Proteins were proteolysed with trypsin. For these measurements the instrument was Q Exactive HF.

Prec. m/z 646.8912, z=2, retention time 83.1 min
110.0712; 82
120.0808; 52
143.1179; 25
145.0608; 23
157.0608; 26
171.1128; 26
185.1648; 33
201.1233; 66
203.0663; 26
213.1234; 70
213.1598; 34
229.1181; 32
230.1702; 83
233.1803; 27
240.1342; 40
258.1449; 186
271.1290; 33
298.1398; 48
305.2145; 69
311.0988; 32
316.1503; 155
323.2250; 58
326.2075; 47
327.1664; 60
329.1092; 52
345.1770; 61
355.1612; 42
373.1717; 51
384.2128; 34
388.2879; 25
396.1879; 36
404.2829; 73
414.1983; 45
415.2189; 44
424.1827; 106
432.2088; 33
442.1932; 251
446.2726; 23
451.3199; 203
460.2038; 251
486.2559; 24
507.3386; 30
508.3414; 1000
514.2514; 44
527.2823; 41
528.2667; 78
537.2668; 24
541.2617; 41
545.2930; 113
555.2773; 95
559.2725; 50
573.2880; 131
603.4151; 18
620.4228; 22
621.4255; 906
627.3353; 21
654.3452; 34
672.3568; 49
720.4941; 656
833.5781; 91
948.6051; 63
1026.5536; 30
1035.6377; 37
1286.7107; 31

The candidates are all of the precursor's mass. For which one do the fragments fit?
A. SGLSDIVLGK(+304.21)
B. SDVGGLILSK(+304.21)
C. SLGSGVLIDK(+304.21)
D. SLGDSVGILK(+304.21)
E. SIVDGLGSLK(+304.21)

Best fit: A

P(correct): 99%
Interpreted peaks: 143.1179 = internal-GL-CO | 145.0608 = b2 | 171.1128 = internal-GL | 185.1648 = internal-IV-CO | 201.1233 = internal-LS | 203.0663 = internal-SD | 213.1598 = internal-IV | 229.1181 = internal-DI | 240.1342 = b3-H2O | 258.1449 = b3 | 298.1398 = internal-LSD-H2O | 305.2145 = whole tag | 316.1503 = internal-LSD | 327.1664 = b4-H2O | 345.1770 = b4 | 373.1717 = internal-GLSD | 415.2189 = internal-SDIV | 432.2088 = a5 | 442.1932 = b5-H2O | 451.3199 = y1 | 460.2038 = b5 | 508.3414 = y2 | 545.2930 = a6 | 555.2773 = b6-H2O | 573.2880 = b6 | 603.4151 = y3-H2O | 621.4255 = y3 | 654.3452 = b7-H2O | 672.3568 = b7 | 720.4941 = y4 | 833.5781 = y5 | 948.6051 = y6 | 1035.6377 = y7